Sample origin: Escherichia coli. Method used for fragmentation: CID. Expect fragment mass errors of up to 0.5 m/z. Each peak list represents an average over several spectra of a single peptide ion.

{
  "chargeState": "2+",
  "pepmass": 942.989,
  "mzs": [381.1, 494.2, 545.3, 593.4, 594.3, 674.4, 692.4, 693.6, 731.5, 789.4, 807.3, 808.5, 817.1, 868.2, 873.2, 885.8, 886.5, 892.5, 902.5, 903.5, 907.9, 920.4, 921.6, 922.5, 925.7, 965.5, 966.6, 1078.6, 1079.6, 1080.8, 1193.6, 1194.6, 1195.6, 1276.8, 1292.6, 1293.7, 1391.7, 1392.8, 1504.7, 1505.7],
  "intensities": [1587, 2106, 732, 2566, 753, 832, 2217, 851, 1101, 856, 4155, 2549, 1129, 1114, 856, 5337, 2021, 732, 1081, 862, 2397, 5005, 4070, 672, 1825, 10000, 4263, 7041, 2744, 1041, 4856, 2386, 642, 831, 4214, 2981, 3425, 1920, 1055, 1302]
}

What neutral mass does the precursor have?
1883.963 Da, from (m/z − 1.00728) × 2.

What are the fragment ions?
y4 545.3 | y6 731.5 | y8 965.5 | y9 1078.6 | y10 1193.6 | y11 1292.6 | y12 1391.7 | y13 1504.7 | y14 2+ 817.1 | y15 2+ 885.8 | b3 381.1 | b4 494.2 | b5 593.4 | b6 692.4 | b7 807.3 | b8 920.4 | b7-H2O 789.4 | b8-H2O 902.5 | a8 892.5 | y5 or b6-H2O 674.4 | b5 iso1 594.3 | b6 iso1 693.6 | y8 iso1 966.6 | y9 iso1 1079.6 | y11 iso1 1293.7 | y12 iso1 1392.8

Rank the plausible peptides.
DHQIVVDIPHGEAWLR
ID confidence: confident
Other possibilities: n/a

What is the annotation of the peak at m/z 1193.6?
The peak at m/z 1193.6 belongs to y10, i.e. the last 10 residues (DIPHGEAWLR), charge 1+.